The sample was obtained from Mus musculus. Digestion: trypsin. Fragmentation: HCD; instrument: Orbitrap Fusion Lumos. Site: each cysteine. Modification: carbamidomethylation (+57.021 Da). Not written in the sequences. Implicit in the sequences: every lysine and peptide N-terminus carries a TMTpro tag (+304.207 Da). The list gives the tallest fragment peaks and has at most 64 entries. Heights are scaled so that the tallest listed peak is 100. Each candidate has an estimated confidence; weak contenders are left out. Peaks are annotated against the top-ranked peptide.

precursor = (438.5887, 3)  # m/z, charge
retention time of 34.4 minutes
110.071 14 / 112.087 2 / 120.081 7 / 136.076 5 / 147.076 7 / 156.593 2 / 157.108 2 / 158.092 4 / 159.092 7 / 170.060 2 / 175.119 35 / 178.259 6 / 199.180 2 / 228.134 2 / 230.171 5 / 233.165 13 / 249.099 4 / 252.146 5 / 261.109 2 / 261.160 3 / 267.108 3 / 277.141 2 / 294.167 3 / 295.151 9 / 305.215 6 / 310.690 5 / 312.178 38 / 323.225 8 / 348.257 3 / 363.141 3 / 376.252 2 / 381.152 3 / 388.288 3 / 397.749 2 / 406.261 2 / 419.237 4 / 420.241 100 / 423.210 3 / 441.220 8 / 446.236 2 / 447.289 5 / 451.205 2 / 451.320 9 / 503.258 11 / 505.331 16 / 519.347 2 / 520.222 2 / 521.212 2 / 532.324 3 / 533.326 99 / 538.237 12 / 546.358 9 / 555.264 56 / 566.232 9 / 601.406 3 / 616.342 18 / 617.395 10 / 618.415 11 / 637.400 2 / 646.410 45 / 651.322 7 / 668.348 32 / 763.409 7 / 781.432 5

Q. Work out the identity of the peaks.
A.
* 175.119 = y1 +R
* 312.178 = y2 +H
* 156.593 = y2++
* 441.220 = y3 +E
* 555.264 = y4 +N
* 668.348 = y5 +I
* 781.432 = y6 +L
* 420.241 = b1 +D
* 533.326 = b2 +L
* 646.410 = b3 +L
* 157.108 = y1-H2O
* 158.092 = y1-NH3
* 294.167 = y2-H2O
* 295.151 = y2-NH3
* 423.210 = y3-H2O
* 538.237 = y4-NH3
* 651.322 = y5-NH3
* 505.331 = a2
* 618.415 = a3
* 228.134 = int. IN
* 249.099 = int. EH-H2O
* 267.108 = int. EH
* 363.141 = int. NEH-H2O
* 381.152 = int. NEH
* 110.071 = imm H
* 112.087 = imm R-NH3
* 305.215 = intact tag

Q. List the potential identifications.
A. DLLINEHR
How sure: 98%

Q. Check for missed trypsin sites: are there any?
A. There are none.